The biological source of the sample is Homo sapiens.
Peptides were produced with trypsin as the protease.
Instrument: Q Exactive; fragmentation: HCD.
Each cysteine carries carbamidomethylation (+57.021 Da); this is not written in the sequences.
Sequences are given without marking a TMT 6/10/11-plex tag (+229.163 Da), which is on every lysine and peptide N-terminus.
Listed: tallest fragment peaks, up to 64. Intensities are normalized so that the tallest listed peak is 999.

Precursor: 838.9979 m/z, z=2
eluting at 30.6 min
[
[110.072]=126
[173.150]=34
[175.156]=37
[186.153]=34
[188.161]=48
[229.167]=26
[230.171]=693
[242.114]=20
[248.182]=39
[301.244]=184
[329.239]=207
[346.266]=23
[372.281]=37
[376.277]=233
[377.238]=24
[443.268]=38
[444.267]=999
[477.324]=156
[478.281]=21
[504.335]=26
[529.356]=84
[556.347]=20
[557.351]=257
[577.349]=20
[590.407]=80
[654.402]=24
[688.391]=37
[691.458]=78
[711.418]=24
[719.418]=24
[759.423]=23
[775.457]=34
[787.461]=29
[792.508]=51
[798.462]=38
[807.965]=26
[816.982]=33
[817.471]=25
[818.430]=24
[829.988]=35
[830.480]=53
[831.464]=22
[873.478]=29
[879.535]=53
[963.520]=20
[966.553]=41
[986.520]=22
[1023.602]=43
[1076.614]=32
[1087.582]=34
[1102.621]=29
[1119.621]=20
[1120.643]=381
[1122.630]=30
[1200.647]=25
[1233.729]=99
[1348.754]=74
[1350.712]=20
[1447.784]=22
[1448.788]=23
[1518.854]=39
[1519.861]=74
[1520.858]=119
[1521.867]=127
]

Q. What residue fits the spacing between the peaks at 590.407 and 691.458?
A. Between the peaks lies a gap of 101.051, matching threonine (T), for which the residue mass is 101.048.

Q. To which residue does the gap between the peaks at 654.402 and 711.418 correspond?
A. The observed gap, 57.016, agrees with the residue mass of glycine (G), 57.021.

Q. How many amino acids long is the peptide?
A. Number of residues: 12.

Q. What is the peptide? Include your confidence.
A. VDLPGSSTTLTK
Estimated confidence: 99%

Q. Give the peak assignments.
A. {"444.267": "b2", "230.171": "intact tag", "1120.643": "y9", "557.351": "b3", "376.277": "y1", "329.239": "b1", "301.244": "a1", "477.324": "y2", "1233.729": "y10", "529.356": "a3", "590.407": "y3", "691.458": "y4", "1348.754": "y11", "879.535": "y6", "830.480": "parent-NH3^2", "792.508": "y5", "1023.602": "y8", "798.462": "b6", "829.988": "parent-H2O^2", "1087.582": "b9", "1102.621": "y9-H2O", "711.418": "b5", "654.402": "b4", "242.114": "PGS internal"}

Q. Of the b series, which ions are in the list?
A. b1, b2, b3, b4, b5, b6 and b9.

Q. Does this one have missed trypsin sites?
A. No, none.

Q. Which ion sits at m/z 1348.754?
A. Peak m/z 1348.754 -> y11: the last 11 residues (DLPGSSTTLTK), charge 1+.

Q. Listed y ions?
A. y1, y2, y3, y4, y5, y6, y8, y9, y10 and y11.